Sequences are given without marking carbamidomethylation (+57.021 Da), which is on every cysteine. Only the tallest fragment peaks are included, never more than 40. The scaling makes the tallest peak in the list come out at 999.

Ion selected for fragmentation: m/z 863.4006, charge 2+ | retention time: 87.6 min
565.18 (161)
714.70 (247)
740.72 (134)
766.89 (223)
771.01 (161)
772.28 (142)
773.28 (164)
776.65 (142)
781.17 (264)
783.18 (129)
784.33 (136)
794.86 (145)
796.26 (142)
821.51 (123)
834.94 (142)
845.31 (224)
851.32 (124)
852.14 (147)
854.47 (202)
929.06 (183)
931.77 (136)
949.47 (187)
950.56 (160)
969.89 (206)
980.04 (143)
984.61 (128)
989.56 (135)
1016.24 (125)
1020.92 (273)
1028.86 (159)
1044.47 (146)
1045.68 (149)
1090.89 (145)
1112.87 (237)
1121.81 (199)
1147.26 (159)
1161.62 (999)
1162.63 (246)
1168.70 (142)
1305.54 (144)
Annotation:
821.51  y7
949.47  y8
1161.62  y10
776.65  y13²⁺
565.18  b5
1305.54  b12
854.47  parent-H2O²⁺
1162.63  y10 13C
Plausible peptides:
#1 SSMCVPDQDTAIRVF [0.99]
Calculated mass: 1724.7862 Da | Precursor mass error: +0.3 ppm | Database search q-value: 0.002 | Order not fixed by the main ion series: M3-V5, P6-D7, D9-I12, R13-F15

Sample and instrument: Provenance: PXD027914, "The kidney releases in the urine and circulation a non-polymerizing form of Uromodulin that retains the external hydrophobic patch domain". The sample was prepared from Homo sapiens. Conditions of this sample: method: Orbitrap Fusion Lumos, chymotrypsin digest, CID. The enzyme used for digestion was chymotrypsin. Ions fragmented via CID. MS2 resolution: low (0.5 m/z tolerance).